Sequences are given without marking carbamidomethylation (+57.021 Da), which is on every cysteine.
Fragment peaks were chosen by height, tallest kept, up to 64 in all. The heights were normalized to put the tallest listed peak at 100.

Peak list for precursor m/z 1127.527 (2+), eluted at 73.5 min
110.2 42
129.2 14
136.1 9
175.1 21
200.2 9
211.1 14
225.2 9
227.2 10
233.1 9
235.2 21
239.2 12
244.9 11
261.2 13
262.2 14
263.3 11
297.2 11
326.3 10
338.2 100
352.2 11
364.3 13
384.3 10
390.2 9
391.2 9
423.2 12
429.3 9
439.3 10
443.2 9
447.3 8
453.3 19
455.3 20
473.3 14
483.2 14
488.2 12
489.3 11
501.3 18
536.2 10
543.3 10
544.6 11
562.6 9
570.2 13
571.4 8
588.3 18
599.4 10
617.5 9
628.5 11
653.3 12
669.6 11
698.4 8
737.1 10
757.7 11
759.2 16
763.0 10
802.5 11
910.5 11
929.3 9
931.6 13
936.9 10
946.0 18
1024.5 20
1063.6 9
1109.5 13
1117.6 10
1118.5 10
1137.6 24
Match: VYTHSVDEWLNEQTVDYR
Estimated confidence: 99%
Modified residues: none | Elemental formula: C100H144N26O34 | Theoretical neutral mass: 2253.0338 Da | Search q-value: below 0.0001 | Observed mass: 2253.039 Da | Order not fixed by the main ion series: V1-T3, V6-D7, E12-Q13, T14-V15
Matched peaks:
338.2 y2
110.2 imm(H)
1137.6 y9
175.1 y1
235.2 a2
1024.5 y8
453.3 y3
501.3 b4
946.0 y15^2+
588.3 b5
473.3 a4
483.2 b4-18
570.2 b5-18
364.3 b3
931.6 b8
653.3 y5
910.5 y7
802.5 b7
1118.5 p-18^2+
1117.6 b9
136.1 imm(Y)

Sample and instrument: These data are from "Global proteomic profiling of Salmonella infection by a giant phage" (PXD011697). Sample species: Salmonella phage SPN3US. Sample conditions: material: cells; medium: M9CA medium with glucose. Proteins were proteolysed with trypsin. Measurements were performed with Orbitrap Fusion Lumos as the instrument. Fragments were measured at unit resolution, so match them within 0.5 m/z.